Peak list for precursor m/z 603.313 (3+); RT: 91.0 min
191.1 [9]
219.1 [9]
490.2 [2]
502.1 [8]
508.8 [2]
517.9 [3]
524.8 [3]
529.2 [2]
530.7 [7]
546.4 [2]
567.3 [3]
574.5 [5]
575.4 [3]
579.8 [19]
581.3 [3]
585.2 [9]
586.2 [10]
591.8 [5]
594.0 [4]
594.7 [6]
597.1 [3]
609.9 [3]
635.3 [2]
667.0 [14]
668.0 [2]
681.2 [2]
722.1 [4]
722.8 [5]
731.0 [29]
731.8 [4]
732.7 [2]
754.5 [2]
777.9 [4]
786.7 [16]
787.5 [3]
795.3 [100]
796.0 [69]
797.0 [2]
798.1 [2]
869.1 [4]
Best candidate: AFEQNALEGMLDTLKK
Match probability: 90%
PTMs: none; Chemical formula: C79H130N20O26S; Theoretical neutral mass: 1806.9186 Da; Intensity explained: 59%; Species: Escherichia coli; Specificity: one end was not made by the enzyme; Stretches of unproven order: E8-M10, L11-K16
Marked peaks:
a2	191.1
b2	219.1
y9++	517.9
b10++	546.4
y10++	574.5
y15+++	579.8
y5-H2O	586.2
b11-H2O++	594.0
y11++	609.9
y12++	667.0
y13++	731.0
y14-H2O++	786.7
y14++	795.3
y15++	869.1

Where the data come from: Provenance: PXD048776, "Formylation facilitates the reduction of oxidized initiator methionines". The sample comes from Escherichia coli. Conditions of this sample: method: C18 nanoLC, Orbitrap Fusion Lumos, positive mode, DDA CID. Digestion: trypsin. Fragmented using CID. Fragment tolerance: 0.5 m/z.